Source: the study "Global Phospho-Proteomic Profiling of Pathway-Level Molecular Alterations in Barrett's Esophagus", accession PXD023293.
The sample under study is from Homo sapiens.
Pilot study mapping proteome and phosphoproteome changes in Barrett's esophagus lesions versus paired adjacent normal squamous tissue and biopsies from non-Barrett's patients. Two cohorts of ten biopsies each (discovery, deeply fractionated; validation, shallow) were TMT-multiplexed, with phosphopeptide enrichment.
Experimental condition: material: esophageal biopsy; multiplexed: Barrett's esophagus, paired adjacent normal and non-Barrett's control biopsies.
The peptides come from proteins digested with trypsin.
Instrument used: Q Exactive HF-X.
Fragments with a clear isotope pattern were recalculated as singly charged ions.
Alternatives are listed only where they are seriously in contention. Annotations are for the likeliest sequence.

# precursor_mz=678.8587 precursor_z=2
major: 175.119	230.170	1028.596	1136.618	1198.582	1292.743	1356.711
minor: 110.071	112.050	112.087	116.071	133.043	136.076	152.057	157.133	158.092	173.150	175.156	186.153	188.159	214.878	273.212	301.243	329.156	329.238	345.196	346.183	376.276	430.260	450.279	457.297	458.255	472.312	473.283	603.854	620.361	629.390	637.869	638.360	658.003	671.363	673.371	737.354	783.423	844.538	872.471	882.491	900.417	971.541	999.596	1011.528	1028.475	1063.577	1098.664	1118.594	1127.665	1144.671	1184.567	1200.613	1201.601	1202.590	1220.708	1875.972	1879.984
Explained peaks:
m/z 175.119: y1
m/z 346.183: y3
m/z 737.354: y6
m/z 900.417: y7
m/z 1028.475: y8
m/z 329.238: b1
m/z 457.297: b2
m/z 620.361: b3
m/z 783.423: b4
m/z 882.491: b5
m/z 1011.528: b6
m/z 158.092: y1-NH3
m/z 329.156: y3-NH3
m/z 301.243: a1
m/z 1356.711: p
m/z 112.087: imm. R-NH3
m/z 136.076: imm. Y
m/z 230.170: tag ion
Candidate sequences:
1. (+229.16)-VQYYVENGR 99%
Mods: a TMT 6/10/11-plex tag on the N-terminus
Formula: C58[13C]4H94N15[15N]O18
Calculated monoisotopic mass: 1355.7037 Da
Matched intensity: 37%
Bond coverage: 7 of 8
Species: Homo sapiens
Measured neutral mass: 1355.703 Da
Order taken from the database: N7-G8